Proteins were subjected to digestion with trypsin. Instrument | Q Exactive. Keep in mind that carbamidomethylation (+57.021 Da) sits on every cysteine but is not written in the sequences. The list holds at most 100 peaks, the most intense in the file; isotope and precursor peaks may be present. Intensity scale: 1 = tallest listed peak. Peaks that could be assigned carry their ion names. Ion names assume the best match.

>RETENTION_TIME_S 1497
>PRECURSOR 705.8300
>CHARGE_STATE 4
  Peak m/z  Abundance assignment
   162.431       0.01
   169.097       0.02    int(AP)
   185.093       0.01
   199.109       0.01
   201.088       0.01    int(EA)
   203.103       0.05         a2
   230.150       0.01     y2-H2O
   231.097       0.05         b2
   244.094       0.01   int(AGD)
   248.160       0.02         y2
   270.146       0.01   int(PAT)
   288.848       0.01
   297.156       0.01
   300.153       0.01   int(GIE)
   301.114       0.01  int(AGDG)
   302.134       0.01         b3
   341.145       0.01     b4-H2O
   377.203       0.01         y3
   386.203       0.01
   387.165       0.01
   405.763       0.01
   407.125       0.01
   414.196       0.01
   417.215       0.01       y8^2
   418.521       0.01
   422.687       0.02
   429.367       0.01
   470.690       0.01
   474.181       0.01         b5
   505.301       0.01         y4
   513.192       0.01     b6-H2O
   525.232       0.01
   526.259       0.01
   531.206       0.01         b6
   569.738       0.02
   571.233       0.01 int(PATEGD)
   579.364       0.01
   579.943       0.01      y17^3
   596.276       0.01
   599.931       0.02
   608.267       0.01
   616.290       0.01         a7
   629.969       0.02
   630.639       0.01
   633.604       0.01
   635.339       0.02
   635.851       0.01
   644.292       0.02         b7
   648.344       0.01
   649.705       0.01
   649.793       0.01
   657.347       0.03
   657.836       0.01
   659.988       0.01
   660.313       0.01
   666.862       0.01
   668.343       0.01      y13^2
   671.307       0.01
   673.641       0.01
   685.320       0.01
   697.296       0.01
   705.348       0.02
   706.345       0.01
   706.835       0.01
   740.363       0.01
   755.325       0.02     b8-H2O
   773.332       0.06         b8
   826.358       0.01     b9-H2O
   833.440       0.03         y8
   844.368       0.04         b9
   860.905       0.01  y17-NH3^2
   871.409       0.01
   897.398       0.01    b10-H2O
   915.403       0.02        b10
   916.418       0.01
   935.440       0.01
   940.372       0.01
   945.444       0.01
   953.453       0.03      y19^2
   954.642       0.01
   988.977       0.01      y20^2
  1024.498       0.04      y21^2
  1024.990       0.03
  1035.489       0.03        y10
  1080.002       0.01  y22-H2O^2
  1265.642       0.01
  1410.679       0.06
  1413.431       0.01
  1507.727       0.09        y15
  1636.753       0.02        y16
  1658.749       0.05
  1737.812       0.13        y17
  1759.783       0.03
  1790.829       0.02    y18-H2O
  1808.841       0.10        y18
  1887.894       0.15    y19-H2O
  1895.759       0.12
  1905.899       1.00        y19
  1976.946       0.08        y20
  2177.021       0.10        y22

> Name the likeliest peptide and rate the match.
TEAGDGIEAAPATEGDATKSDGEAAKETK [firm]

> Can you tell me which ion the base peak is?
The peak at m/z 1905.899 belongs to y19, i.e. the last 19 residues (PATEGDATKSDGEAAKETK), charge 1+.

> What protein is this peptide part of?
MARCKS-related protein-like (LOC113112380, A0A6P6QKM3, Carassius auratus), residues 62 to 90 (shared; other genes: 1).

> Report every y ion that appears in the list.
y2, y3, y4, y8, y10, y13, y15, y16, y17, y18, y19, y20, y21 and y22.